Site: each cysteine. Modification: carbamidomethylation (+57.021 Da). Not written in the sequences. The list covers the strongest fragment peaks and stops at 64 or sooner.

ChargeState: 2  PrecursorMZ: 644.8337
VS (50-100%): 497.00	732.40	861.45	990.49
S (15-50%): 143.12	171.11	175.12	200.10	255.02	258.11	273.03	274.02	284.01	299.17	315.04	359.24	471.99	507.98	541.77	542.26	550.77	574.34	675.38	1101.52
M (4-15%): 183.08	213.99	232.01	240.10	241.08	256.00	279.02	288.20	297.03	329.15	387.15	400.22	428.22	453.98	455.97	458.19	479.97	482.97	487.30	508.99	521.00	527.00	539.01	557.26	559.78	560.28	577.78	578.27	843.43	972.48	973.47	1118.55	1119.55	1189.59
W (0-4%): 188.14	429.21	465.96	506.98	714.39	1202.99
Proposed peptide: VAQEEGTSQALR
Estimated confidence: very high
Modifications: none; Molecular formula: C52H89N17O21; Calculated monoisotopic mass: 1287.6419 Da; Explained intensity: 59%; Source protein: Centrosomal protein of 85 kDa (CEP85, Q6P2H3); Location: 604-615; Order not shown by the fragments: none
What each peak is:
* 732.40 = y7
* 990.49 = y9
* 861.45 = y8
* 550.77 = y10-H2O 2+
* 299.17 = b3
* 574.34 = y5
* 258.11 = int QE
* 175.12 = y1
* 675.38 = y6
* 171.11 = b2
* 1101.52 = y10-NH3
* 359.24 = y3
* 143.12 = a2
* 200.10 = int AQ
* 1119.55 = y10 13C
* 1118.55 = y10
* 560.28 = y10 2+ 13C
* 487.30 = y4
* 972.48 = y9-H2O
* 329.15 = int AQE
* 1189.59 = y11
* 559.78 = y10 2+
* 288.20 = y2
* 843.43 = y8-H2O
* 458.19 = int AQEE
* 387.15 = int QEE
* 557.26 = b5
* 428.22 = b4
* 973.47 = y9-NH3
* 400.22 = a4
* 240.10 = int QE-H2O
* 714.39 = y7-H2O

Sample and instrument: The sample derives from Homo sapiens. MS2 fragmentation method: HCD.